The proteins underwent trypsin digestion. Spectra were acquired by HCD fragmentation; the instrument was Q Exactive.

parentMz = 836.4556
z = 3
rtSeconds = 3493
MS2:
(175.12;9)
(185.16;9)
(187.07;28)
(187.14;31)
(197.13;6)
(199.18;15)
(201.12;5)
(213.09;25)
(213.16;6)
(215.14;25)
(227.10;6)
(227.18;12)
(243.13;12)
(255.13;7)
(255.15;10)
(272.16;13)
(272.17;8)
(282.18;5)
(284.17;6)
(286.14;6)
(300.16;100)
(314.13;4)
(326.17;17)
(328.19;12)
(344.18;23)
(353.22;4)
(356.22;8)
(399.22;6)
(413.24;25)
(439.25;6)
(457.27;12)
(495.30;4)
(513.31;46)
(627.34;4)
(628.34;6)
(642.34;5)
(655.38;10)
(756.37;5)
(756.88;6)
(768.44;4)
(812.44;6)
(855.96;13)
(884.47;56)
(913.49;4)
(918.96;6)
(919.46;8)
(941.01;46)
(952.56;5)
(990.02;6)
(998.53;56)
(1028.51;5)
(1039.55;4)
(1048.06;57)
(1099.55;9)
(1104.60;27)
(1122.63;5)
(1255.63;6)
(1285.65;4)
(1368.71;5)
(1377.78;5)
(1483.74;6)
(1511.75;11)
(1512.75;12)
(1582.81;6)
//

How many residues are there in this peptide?
The peptide has 23 residues.

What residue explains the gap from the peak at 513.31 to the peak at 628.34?
Measured gap 115.03 versus residue mass 115.03: a match to aspartate (D).

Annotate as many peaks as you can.
175.12 (y1), 185.16 (internal IV-CO), 187.07 (b2), 199.18 (internal II-CO), 213.16 (internal IV), 227.18 (internal II), 255.15 (y2-NH3), 272.16 (a3), 272.17 (y2), 286.14 (internal DLG), 300.16 (b3), 328.19 (internal IVD), 413.24 (b4), 495.30 (y4-H2O), 513.31 (y4), 627.34 (b6), 628.34 (y5), 655.38 (y11++), 812.44 (y14++), 855.96 (y15++), 884.47 (b9), 913.49 (y7), 941.01 (y17++), 990.02 (y18-NH3++), 1039.55 (y19-NH3++), 1048.06 (y19++), 1104.60 (y20++), 1122.63 (y9-NH3), 1368.71 (b14)

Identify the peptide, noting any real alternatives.
DAIIVDLGSNAEAVILREDQLPR (high, 95%)
Likely interfering peptide: TIEILVPDLPESVADATVATWHK/3 at m/z 835.78, with 215.14 (b2), 284.17 (y2), 344.18 (b3), 457.27 (b4), 642.34 (y5), 1028.51 (y9), 1099.55 (y10), 1285.65 (y12), 1511.75 (y14)